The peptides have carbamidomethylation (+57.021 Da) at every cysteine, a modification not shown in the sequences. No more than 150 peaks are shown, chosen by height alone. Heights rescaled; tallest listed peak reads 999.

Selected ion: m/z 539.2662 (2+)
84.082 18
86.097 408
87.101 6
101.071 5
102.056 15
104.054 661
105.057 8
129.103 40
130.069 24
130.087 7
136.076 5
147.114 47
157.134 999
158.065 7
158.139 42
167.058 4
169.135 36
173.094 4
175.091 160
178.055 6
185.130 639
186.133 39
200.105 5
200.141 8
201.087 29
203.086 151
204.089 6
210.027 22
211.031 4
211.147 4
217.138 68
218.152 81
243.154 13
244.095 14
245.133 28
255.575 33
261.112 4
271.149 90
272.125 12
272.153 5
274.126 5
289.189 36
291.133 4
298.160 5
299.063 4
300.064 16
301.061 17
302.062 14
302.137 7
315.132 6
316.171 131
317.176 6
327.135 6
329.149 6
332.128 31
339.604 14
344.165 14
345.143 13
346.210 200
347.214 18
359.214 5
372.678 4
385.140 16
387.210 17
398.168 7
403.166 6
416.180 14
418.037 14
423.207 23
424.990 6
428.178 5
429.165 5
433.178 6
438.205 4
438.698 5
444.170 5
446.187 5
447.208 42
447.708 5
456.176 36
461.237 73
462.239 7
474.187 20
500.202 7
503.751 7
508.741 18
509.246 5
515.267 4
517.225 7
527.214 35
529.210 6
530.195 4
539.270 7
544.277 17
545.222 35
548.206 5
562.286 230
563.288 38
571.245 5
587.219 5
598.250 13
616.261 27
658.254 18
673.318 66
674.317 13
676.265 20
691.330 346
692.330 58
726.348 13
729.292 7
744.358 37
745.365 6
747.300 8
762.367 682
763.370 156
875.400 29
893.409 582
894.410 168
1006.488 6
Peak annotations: {"147.114": "y(1)", "218.152": "y(2)", "289.189": "y(3)", "346.210": "y(4)", "461.237": "y(5)", "562.286": "y(6)", "691.330": "y(7)", "762.367": "y(8)", "893.409": "y(9)", "447.208": "y(9)++", "1006.488": "y(10)", "503.751": "y(10)++", "185.130": "b(2)", "316.171": "b(3)", "387.210": "b(4)", "129.103": "y(1)-H2O", "130.087": "y(1)-NH3", "200.141": "y(2)-H2O", "544.277": "y(6)-H2O", "673.318": "y(7)-H2O", "744.358": "y(8)-H2O", "372.678": "y(8)-H2O++", "875.400": "y(9)-H2O", "438.205": "y(9)-H2O++", "438.698": "y(9)-NH3++", "298.160": "b(3)-H2O", "157.134": "a(2)", "359.214": "a(4)", "539.270": "prec++", "173.094": "AE-CO internal", "175.091": "MA-CO internal", "200.105": "GAA internal", "201.087": "AE internal", "203.086": "MA internal", "217.138": "LM-CO internal", "244.095": "DGA internal", "245.133": "LM internal", "302.137": "AET internal", "315.132": "DGAA internal", "332.128": "MAE internal", "345.143": "TDGA internal", "433.178": "MAET internal", "84.082": "immonium K-NH3", "86.097": "immonium L/I", "102.056": "immonium E", "104.054": "immonium M", "87.101": "immonium L/I M+1", "105.057": "immonium M M+1", "158.139": "a(2) M+1", "186.133": "b(2) M+1", "204.089": "MA internal M+1", "317.176": "b(3) M+1", "347.214": "y(4) M+1", "447.708": "y(9)++ M+1", "462.239": "y(5) M+1", "563.288": "y(6) M+1", "674.317": "y(7)-H2O M+1", "692.330": "y(7) M+1", "745.365": "y(8)-H2O M+1", "763.370": "y(8) M+1", "894.410": "y(9) M+1"}
Suggested sequence: ALMAETDGAAK
Confidence in the match: 0.99
PTMs: none | Calculated monoisotopic mass: 1076.5172 Da | Error: +0.6 ppm | Share of listed intensity explained: 89% | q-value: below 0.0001 | Order not shown by the fragments: none

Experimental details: Digest: trypsin. Acquisition was done on Q Exactive.